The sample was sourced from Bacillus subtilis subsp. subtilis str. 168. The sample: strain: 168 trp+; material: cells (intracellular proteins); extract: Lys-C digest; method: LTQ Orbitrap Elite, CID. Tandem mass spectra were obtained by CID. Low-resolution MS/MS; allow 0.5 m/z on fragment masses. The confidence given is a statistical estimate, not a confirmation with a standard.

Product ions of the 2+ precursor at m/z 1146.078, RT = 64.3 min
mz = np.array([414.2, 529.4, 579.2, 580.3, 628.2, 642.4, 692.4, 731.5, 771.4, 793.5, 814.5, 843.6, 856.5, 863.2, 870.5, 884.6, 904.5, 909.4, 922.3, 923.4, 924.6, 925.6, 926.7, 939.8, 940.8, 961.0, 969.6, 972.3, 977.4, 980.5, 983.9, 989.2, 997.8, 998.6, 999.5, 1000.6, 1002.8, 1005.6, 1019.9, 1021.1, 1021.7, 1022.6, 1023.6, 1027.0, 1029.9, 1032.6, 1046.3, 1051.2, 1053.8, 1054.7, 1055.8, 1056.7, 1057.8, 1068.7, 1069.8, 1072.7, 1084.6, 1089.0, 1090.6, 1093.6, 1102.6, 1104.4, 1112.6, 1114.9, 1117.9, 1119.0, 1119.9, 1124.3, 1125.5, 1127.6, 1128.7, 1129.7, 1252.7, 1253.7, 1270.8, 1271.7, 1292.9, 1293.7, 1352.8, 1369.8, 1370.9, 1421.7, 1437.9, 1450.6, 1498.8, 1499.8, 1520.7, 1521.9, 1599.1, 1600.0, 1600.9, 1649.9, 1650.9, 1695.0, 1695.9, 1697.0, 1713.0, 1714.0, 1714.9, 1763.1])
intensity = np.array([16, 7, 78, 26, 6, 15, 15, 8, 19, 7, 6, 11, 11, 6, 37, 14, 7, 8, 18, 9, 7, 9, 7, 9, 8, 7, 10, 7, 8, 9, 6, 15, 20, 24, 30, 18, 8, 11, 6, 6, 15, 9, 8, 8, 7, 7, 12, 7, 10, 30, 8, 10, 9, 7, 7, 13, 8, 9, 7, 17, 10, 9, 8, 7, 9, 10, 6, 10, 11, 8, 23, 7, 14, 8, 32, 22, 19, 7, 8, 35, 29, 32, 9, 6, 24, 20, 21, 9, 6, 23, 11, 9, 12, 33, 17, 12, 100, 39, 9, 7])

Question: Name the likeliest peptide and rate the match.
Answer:
#1 AKDDVIEVEGTIVETLPNAMF, 99%

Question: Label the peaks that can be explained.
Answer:
- b16, 1713.0
- y5, 579.2
- b16 13C, 1714.0
- b8, 870.5
- b13, 1369.8
- b16-H2O, 1695.0
- b12, 1270.8
- y13, 1421.7
- b9, 999.5
- b13 13C, 1370.9
- y5 13C, 580.3
- b14, 1498.8
- b15, 1600.0
- b12 13C, 1271.7
- y14, 1520.7
- b14 13C, 1499.8
- y12, 1292.9
- b7, 771.4
- y8, 922.3
- b9 13C, 1000.6
- b6, 642.4
- y9, 1021.7
- y6, 692.4
- b12-H2O, 1252.7
- b15 13C, 1600.9
- b10, 1056.7
- y8 13C, 923.4
- y14 13C, 1521.9
- y9 13C, 1022.6
- y15, 1649.9
- b13-NH3, 1352.8
- b5, 529.4
- y7, 793.5
- y16, 1763.1
- y8-H2O, 904.5

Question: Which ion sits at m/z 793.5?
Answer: The peak at m/z 793.5 comes from y7, that is, the last 7 residues (TLPNAMF), charge 1+.

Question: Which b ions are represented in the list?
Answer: b5, b6, b7, b8, b9, b10, b12, b13, b14, b15 and b16.

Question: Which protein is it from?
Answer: Translation initiation factor IF-1 (infA, P20458), residues 2 to 22.

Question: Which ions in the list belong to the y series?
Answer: y5, y6, y7, y8, y9, y12, y13, y14, y15 and y16.